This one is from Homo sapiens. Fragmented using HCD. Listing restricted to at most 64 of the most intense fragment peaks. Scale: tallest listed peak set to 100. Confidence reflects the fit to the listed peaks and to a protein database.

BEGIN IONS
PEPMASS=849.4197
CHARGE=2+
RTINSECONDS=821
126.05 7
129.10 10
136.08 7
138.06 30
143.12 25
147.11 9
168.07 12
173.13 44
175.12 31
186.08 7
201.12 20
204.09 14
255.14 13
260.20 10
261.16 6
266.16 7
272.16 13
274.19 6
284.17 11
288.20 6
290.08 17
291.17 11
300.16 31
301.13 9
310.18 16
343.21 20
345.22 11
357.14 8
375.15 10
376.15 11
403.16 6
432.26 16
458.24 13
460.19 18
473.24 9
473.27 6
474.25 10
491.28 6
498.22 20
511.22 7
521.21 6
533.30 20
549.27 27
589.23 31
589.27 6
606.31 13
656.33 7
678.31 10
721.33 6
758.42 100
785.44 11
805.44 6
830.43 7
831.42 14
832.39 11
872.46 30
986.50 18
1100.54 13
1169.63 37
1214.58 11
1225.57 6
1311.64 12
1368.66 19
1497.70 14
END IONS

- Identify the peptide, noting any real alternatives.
  TVEGPNNNNPQTSAVR (0.90)

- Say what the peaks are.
  * 175.12 = y1
* 274.19 = y2
* 345.22 = y3
* 432.26 = y4
* 533.30 = y5
* 758.42 = y7
* 872.46 = y8
* 986.50 = y9
* 1100.54 = y10
* 1214.58 = y11
* 1311.64 = y12
* 656.33 = y12²⁺
* 1368.66 = y13
* 1497.70 = y14
* 201.12 = b2
* 173.13 = a2

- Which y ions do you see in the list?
  y1, y2, y3, y4, y5, y7, y8, y9, y10, y11, y12, y13 and y14.

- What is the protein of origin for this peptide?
  General transcription factor II-I (GTF2I, P78347), residues 687 to 702.

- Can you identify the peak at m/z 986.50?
  That peak, m/z 986.50, is y9: the last 9 residues (NNPQTSAVR), charge 1+.